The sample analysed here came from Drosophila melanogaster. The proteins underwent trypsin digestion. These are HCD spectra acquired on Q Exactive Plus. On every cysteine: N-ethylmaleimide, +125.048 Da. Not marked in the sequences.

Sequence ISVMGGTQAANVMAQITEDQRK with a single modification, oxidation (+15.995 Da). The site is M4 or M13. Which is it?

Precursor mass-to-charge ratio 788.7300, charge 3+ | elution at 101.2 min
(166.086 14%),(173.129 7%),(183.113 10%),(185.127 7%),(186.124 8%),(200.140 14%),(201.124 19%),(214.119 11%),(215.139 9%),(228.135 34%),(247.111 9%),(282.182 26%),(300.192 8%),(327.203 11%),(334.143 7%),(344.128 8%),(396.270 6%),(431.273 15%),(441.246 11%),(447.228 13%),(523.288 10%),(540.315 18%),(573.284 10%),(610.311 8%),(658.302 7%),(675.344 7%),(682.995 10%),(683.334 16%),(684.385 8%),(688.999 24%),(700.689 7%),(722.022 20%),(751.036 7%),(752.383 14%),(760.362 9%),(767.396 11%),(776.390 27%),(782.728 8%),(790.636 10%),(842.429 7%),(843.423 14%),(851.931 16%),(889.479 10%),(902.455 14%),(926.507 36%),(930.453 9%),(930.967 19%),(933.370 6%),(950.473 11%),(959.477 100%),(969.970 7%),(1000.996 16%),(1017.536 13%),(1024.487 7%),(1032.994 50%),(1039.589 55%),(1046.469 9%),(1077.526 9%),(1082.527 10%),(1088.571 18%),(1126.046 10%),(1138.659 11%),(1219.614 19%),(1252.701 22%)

Site assignment: M4 (ISVM[Oxidation]GGTQAANVMAQITEDQRK). The site that agrees with y17 2+ at 930.967, y18 2+ at 959.477 and y10 at 1219.614 is M4 and not M13.

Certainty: 0.99
Matched peaks: 431.273 -> y3, 675.344 -> y5, 776.390 -> y6, 889.479 -> y7, 1017.536 -> y8, 1088.571 -> y9, 1219.614 -> y10, 610.311 -> y10 2+, 752.383 -> y13 2+, 851.931 -> y15 2+, 902.455 -> y16 2+, 930.967 -> y17 2+, 959.477 -> y18 2+, 1032.994 -> y19 2+, 688.999 -> y19 3+, 1082.527 -> y20 2+, 722.022 -> y20 3+, 1126.046 -> y21 2+, 751.036 -> y21 3+, 201.124 -> b2, 300.192 -> b3, 447.228 -> b4, 843.423 -> y15-NH3 2+, 950.473 -> y18-H2O 2+, 1000.996 -> y19-CH4SO 2+, 1024.487 -> y19-NH3 2+, 183.113 -> b2-H2O, 282.182 -> b3-H2O, 173.129 -> a2, 767.396 -> prec-CH4SO 3+, 782.728 -> prec-H2O 3+, 186.124 -> int. NV-CO, 214.119 -> int. NV, 215.139 -> int. IT, 247.111 -> int. VM[Oxidation], 334.143 -> int. SVM[Oxidation]